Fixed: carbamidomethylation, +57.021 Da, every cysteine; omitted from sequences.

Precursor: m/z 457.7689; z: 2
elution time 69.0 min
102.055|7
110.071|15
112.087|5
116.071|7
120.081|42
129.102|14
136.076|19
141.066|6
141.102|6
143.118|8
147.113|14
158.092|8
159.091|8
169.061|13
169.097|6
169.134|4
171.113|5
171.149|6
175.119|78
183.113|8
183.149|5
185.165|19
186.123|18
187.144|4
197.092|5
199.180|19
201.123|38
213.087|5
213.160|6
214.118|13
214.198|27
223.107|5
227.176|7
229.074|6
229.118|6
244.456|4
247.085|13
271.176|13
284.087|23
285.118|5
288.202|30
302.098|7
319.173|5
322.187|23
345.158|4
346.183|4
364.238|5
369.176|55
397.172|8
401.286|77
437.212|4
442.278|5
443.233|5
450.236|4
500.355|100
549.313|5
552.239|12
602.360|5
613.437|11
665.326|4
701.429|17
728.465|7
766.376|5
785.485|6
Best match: EGDIVIIR (99%)
Elemental formula: C40H71N11O13 | Intensity explained: 52% | Observed mass: 913.523 Da | Stretches of unproven order: none
Marked peaks:
102.055|7 a1
110.071|15 n/a
112.087|5 imm(R-NH3)
116.071|7 n/a
120.081|42 n/a
129.102|14 n/a
136.076|19 n/a
141.066|6 n/a
141.102|6 n/a
143.118|8 n/a
147.113|14 n/a
158.092|8 y1-NH3
159.091|8 n/a
169.061|13 b2-H2O
169.097|6 n/a
169.134|4 n/a
171.113|5 n/a
171.149|6 n/a
175.119|78 y1
183.113|8 n/a
183.149|5 n/a
185.165|19 int IV-CO
186.123|18 n/a
187.144|4 n/a
197.092|5 n/a
199.180|19 int II-CO
201.123|38 int DI-CO
213.087|5 n/a
213.160|6 int IV
214.118|13 n/a
214.198|27 n/a
223.107|5 n/a
227.176|7 int II
229.074|6 n/a
229.118|6 int DI
244.456|4 n/a
247.085|13 n/a
271.176|13 y2-NH3
284.087|23 b3-H2O
285.118|5 n/a
288.202|30 y2
302.098|7 b3
319.173|5 n/a
322.187|23 n/a
345.158|4 n/a
346.183|4 n/a
364.238|5 n/a
369.176|55 n/a
397.172|8 b4-H2O
401.286|77 y3
437.212|4 n/a
442.278|5 n/a
443.233|5 n/a
450.236|4 n/a
500.355|100 y4
549.313|5 n/a
552.239|12 n/a
602.360|5 n/a
613.437|11 y5
665.326|4 n/a
701.429|17 n/a
728.465|7 y6
766.376|5 n/a
785.485|6 y7

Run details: For digestion, trypsin was used. Recorded on Q Exactive HF.